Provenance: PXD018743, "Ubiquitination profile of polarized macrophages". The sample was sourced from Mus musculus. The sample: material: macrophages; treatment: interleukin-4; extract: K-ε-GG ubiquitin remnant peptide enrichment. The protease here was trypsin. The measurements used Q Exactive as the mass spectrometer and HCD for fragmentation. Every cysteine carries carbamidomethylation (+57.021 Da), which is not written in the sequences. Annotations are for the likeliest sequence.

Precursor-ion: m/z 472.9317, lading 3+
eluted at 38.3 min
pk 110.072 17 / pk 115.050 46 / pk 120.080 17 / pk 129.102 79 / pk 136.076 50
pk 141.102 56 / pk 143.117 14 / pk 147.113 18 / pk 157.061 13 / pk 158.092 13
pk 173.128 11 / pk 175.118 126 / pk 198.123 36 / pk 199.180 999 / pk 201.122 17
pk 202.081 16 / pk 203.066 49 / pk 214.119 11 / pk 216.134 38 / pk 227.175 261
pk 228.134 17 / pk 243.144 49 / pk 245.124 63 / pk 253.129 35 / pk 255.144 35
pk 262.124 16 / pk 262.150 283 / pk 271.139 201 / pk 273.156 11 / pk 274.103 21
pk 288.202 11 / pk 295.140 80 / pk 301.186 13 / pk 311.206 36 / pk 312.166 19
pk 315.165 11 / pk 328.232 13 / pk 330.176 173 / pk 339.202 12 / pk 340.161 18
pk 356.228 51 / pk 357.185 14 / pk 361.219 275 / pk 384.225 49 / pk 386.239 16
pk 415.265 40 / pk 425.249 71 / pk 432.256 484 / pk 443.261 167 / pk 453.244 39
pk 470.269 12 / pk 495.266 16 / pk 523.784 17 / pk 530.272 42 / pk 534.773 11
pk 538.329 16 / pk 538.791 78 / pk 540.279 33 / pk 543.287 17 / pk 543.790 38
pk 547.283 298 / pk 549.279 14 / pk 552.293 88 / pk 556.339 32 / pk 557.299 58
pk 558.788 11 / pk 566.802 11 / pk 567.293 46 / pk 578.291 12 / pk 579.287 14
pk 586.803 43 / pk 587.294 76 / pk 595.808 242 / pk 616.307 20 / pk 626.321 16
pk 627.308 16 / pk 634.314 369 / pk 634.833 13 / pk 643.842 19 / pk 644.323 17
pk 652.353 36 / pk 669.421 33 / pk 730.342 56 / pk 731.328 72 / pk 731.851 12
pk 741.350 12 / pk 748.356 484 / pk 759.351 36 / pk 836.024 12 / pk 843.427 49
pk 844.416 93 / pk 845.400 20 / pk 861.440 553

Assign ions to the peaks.
- 175.12: y1+ +R
- 262.15: y2+ +S
- 361.22: y3+ +V
- 432.26: y4+ +A
- 547.28: y5+ +D
- 634.31: y6+ +S
- 748.36: y7+ +N
- 861.44: y8+ +L
- 552.29: y9++ +K[+114.0429]
- 595.81: y10++ +S
- 652.35: y11++ +L
- 227.18: b2+ +LL
- 556.34: b4+ +SK[+114.0429]
- 669.42: b5+ +L
- 158.09: y1-NH3+
- 245.12: y2-NH3+
- 616.31: y6-H2O+
- 730.34: y7-H2O+
- 731.33: y7-NH3+
- 843.43: y8-H2O+
- 844.42: y8-NH3+
- 543.29: y9-H2O++
- 586.80: y10-H2O++
- 587.29: y10-NH3++
- 643.84: y11-NH3++
- 538.33: b4-H2O+
- 199.18: a2+
- 173.13: int LS-CO
- 201.12: int LS
- 202.08: int NS
- 203.07: int SD
- 228.13: int LN
- 274.10: int SDA
- 312.17: int SK[+114.0429]-H2O
- 315.17: int LNS
- 328.23: int K[+114.0429]L-CO
- 330.18: int SK[+114.0429]
- 356.23: int K[+114.0429]L
- 425.25: int LSK[+114.0429]-H2O
- 443.26: int LSK[+114.0429]
- 470.27: int K[+114.0429]LN
- 557.30: int SK[+114.0429]LN

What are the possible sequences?
LLSK[+114.0429]LNSDAVSR [99%]

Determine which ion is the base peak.
Ion: a2+. m/z: 199.180. Corresponds to the first 2 residues (LL), charge 1+, minus CO.